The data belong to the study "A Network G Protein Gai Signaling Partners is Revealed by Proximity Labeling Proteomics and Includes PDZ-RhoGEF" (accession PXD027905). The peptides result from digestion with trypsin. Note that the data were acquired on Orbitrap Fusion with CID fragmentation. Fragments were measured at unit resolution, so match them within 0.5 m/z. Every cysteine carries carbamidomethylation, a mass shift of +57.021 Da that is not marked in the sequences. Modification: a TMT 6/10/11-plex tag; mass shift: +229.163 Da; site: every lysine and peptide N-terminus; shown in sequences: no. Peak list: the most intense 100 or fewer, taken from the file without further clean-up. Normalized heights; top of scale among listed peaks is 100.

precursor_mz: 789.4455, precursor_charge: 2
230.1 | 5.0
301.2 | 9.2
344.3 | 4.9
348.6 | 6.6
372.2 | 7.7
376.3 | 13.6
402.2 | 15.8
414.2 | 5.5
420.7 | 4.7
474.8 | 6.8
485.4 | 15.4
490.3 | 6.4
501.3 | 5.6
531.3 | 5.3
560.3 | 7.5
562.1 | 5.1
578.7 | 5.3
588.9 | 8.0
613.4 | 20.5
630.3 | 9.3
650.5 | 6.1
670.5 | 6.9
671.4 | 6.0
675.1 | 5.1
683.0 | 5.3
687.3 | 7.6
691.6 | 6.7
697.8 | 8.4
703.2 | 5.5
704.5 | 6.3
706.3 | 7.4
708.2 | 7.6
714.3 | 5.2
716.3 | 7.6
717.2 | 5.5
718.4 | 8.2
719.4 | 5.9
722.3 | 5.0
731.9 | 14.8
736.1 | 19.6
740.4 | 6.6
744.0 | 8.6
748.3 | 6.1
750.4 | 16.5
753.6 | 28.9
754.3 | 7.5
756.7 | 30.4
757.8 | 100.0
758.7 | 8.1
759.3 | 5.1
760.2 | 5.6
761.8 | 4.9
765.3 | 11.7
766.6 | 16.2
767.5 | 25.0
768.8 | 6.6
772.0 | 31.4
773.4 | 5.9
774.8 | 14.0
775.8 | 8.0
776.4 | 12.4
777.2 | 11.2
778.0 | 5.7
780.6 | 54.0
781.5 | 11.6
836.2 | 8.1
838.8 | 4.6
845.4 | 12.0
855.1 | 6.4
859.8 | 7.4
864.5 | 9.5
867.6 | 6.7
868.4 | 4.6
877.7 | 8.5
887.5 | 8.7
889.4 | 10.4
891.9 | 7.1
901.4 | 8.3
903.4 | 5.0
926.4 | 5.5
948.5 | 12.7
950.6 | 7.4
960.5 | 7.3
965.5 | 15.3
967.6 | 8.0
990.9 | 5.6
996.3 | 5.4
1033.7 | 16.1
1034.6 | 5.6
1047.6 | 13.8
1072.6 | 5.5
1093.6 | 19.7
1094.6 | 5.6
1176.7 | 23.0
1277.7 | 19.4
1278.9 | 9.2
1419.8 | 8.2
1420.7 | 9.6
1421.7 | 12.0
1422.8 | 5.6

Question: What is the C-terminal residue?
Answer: Arginine, written R.

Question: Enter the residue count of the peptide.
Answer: 12 residues.

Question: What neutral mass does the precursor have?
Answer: 1576.876 Da. Working: subtract the proton mass 1.00728 from the m/z, then multiply by 2.

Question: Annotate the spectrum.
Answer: 402.2 y3 +VQR, 531.3 y4 +E, 630.3 y5 +V, 864.5 y7 +AY, 965.5 y8 +T, 1093.6 y9 +Q, 1277.7 y11 +AL, 301.2 b1 +A, 372.2 b2 +A, 485.4 b3 +L, 613.4 b4 +Q, 948.5 b7 +TAY, 1047.6 b8 +V, 1176.7 b9 +E, 776.4 y6-NH3, 767.5 b6-H2O, 344.3 a2, 780.6 prec-H2O++, 1094.6 y9 isotope

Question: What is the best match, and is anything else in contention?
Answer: AALQTAYVEVQR 99%